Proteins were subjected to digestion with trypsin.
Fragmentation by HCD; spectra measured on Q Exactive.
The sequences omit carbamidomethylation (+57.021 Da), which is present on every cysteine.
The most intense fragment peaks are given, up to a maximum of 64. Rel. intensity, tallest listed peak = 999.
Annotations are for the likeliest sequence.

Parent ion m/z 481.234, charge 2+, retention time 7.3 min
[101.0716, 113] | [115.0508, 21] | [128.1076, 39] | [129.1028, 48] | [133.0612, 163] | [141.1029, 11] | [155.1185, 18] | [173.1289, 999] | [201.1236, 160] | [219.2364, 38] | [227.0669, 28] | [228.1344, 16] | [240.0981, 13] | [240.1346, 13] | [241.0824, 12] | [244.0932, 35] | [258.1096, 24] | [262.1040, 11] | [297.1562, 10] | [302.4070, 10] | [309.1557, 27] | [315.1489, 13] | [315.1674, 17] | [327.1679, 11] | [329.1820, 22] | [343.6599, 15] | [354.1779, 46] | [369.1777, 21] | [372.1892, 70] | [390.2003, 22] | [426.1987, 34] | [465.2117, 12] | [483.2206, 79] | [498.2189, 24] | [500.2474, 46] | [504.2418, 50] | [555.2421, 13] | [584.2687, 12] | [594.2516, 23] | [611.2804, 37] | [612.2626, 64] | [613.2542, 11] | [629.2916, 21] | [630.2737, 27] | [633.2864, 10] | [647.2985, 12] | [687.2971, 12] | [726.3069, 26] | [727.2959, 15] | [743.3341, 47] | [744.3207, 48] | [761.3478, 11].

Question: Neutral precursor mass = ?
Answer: 960.453 Da. Working: subtract the proton mass 1.00728 from the m/z, then multiply by 2.

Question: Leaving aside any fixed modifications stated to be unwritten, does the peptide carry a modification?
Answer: Yes; a diglycine remnant of ubiquitin on K5.

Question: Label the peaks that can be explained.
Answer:
133.0612,y1 +N
262.1040,y2 +E
504.2418,y3 +K(gg)
633.2864,y4 +E
761.3478,y5 +Q
201.1236,b2 +TV
329.1820,b3 +Q
115.0508,y1-H2O
244.0932,y2-H2O
743.3341,y5-H2O
744.3207,y5-NH3
173.1289,a2
228.1344,int VQ
240.0981,int QE-H2O
258.1096,int QE
354.1779,int EK(gg)-H2O
372.1892,int EK(gg)
500.2474,int QEK(gg)
629.2916,int QEK(gg)E
101.0716,Imm-Q

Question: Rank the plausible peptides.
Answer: TVQEK(gg)EN (confidence 99%)

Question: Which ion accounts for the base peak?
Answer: m/z 173.1289 corresponds to a2, i.e. the first 2 residues (TV), charge 1+, minus CO.

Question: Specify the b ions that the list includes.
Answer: b2 and b3.